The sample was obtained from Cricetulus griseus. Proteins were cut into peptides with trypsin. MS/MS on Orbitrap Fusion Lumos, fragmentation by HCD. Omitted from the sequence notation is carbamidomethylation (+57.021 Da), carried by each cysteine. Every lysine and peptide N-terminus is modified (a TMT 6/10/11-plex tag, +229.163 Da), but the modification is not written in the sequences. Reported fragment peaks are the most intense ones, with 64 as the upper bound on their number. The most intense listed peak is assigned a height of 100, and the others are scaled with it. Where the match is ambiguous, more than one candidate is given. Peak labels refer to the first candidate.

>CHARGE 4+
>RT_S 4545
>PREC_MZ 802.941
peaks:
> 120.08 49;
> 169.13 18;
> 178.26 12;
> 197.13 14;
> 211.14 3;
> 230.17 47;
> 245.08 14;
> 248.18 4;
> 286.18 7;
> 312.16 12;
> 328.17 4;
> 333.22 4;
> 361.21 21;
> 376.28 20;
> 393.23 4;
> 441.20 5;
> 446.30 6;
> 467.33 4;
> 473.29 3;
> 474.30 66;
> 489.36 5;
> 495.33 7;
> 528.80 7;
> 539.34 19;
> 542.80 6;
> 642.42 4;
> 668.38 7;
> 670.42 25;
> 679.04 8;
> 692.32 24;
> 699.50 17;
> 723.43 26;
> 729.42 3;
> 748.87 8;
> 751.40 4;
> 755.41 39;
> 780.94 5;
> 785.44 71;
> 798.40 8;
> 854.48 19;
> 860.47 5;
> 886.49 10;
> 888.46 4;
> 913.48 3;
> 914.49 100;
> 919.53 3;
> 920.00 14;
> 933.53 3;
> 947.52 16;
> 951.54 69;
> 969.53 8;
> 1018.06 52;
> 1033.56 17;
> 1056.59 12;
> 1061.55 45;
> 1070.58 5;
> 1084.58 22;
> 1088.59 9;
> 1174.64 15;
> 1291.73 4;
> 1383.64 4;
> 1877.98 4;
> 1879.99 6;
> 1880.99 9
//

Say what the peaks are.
{"y1 +K": 376.28, "y2 +Y": 539.34, "y3 +E": 668.38, "y4 +S": 755.41, "y5 +V": 854.48, "y6 +P": 951.54, "y7 +H": 1088.59, "y8++ +K": 723.43, "y9++ +D": 780.94, "y11++ +MF": 920.00, "y12++ +V": 969.53, "y13++ +P": 1018.06, "y13+++": 679.04, "b1 +M": 361.21, "b2 +L": 474.30, "b4 +PV": 670.42, "b5 +D": 785.44, "b6 +E": 914.49, "b7 +F": 1061.55, "b8 +L": 1174.64, "y6-H2O": 933.53, "y7-H2O": 1070.58, "a1": 333.22, "a2": 446.30, "a4": 642.42, "a6": 886.49, "a7": 1033.56, "internal PV-CO": 169.13, "internal PV": 197.13, "internal LP": 211.14, "internal DE": 245.08, "internal PVD": 312.16, "internal PVM": 328.17, "internal PVDE": 441.20, "internal KH-CO": 467.33, "internal DK": 473.29, "internal KH": 495.33, "internal MFDK": 751.40, "internal PVMFDK": 947.52, "imm F": 120.08, "intact tag": 230.17}

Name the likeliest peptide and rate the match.
MLPVDEFLPVMFDKHPVSEYK 0.99

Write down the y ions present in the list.
y1, y2, y3, y4, y5, y6, y7, y8, y9, y11, y12 and y13.

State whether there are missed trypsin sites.
It contains 1, located after K14.

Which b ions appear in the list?
b1, b2, b4, b5, b6, b7 and b8.

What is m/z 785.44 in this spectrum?
What appears at m/z 785.44 is b5, namely the first 5 residues (MLPVD), charge 1+.